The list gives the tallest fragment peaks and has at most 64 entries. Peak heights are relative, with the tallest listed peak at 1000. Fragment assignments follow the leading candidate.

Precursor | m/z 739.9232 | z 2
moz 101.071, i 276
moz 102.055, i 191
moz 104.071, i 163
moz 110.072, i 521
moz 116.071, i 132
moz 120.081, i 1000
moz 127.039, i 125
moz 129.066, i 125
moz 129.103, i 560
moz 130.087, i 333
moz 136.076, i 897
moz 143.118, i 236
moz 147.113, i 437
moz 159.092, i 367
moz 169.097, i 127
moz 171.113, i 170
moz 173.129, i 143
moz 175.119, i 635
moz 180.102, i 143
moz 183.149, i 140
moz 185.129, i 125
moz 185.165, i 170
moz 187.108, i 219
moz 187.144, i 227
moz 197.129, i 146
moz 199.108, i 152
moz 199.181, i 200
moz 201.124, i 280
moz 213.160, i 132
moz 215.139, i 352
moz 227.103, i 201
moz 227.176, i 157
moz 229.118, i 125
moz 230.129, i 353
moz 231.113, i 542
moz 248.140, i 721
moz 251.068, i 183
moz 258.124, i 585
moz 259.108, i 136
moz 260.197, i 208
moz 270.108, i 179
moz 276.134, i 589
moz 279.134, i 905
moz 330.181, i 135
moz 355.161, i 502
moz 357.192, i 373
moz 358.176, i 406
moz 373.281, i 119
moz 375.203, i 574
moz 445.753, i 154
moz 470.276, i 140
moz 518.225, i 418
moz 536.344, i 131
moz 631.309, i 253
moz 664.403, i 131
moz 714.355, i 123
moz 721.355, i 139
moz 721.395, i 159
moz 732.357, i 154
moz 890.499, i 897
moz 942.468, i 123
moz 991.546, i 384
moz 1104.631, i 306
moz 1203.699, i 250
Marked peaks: y1 +K at 147.113, y2 +L at 260.197, y3 +I at 373.281, y4 +Y at 536.344, y5 +Q at 664.403, y7 +PE at 890.499, y7++ at 445.753, y8 +T at 991.546, y9 +L at 1104.631, y10 +V at 1203.699, b2 +QF at 276.134, b3 +V at 375.203, y1-H2O at 129.103, y1-NH3 at 130.087, b2-H2O at 258.124, b2-NH3 at 259.108, b3-H2O at 357.192, b3-NH3 at 358.176, b4-H2O at 470.276, a1 at 101.071, a2 at 248.140, internal-TP-CO at 171.113, internal-VL-CO at 185.165, internal-LT-CO at 187.144, internal-LT-H2O at 197.129, internal-TP at 199.108, internal-IL-CO at 199.181, internal-VL at 213.160, internal-LT at 215.139, internal-PE at 227.103, internal-IL at 227.176, internal-PEQ at 355.161, internal-PEQY at 518.225, internal-PEQYI at 631.309, imm(E) at 102.055, imm(F) at 120.081, imm(Y) at 136.076
Possible peptides:
1. QFVLTPEQYILK (0.99)
Modified residues: none
Error: +9.3 ppm
Matched intensity: 66%
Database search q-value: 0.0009
Observed mass: 1477.832 Da

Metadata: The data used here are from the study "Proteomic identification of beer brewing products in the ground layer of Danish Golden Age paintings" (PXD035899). Cleaved with trypsin. Note that the data were acquired on Q Exactive HF with HCD fragmentation.